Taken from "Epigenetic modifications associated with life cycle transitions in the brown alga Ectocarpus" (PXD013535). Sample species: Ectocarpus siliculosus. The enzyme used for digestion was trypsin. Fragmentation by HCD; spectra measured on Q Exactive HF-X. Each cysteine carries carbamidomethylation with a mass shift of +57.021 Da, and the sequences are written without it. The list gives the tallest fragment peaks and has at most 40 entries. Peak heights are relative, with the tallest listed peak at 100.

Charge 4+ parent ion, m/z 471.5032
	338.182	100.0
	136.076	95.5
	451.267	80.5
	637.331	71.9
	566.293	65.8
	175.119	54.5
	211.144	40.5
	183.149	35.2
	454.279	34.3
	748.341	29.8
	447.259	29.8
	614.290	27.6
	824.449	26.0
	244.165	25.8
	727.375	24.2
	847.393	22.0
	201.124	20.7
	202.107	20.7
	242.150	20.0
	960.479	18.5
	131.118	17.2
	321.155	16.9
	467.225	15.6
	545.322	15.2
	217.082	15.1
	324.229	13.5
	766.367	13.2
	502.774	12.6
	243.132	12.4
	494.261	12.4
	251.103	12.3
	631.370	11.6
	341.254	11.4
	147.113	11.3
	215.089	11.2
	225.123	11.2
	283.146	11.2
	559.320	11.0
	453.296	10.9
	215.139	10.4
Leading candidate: KVLEKDYQLEADLYR (confident)
PTMs: none | Elemental formula: C85H135N21O27 | Protein match: Small ribosomal subunit protein uS13c (rps13, D1J733) | Residues: 62-76 | Species: Ectocarpus siliculosus | Neutral mass: 1881.984 Da | Order not fixed by the main ion series: K1-L3, E4-Q8
Peak assignments:
mz,ion
136.08,Imm-Y
175.12,y1
211.14,b2-NH3
242.15,QL internal
321.16,y2-NH3
324.23,b3-NH3
338.18,y2
341.25,b3
451.27,y3
494.26,b8-NH3++
502.77,b8++
559.32,b9++
566.29,y4
637.33,y5
766.37,y6